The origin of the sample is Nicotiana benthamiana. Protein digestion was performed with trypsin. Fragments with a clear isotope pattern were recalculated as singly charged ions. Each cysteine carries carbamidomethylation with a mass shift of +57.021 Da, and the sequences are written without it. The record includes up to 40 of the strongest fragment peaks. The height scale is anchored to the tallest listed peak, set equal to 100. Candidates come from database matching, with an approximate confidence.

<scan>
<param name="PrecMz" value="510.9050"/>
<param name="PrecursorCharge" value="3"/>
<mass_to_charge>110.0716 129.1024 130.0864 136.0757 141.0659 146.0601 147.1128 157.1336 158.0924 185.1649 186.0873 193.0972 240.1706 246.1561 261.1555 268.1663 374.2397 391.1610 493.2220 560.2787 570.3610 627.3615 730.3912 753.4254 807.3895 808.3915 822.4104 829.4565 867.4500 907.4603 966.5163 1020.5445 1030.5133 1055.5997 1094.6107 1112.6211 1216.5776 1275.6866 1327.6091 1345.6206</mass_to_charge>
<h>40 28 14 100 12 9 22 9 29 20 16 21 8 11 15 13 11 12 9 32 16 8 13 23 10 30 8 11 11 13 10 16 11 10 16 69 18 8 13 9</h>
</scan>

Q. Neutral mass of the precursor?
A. 1529.693 Da, calculated as (m/z − 1.00728) × 3.

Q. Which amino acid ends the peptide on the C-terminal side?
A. K, lysine.

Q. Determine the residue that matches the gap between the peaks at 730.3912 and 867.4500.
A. The gap is 137.0588, which matches histidine (H), residue mass 137.0589.

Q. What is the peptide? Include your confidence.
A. NAEGEYHCPVLNK (prob. 99%)

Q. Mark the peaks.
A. {"imm. H": 110.0716, "y1-H2O": 129.1024, "y1-NH3": 130.0864, "imm. Y": 136.0757, "y1": 147.1128, "a2": 158.0924, "b2": 186.0873, "y2": 261.1555, "y3": 374.2397, "y5": 570.3610, "y6": 730.3912, "y7": 867.4500, "y8": 1030.5133, "y10": 1216.5776, "y11-H2O": 1327.6091, "y11": 1345.6206}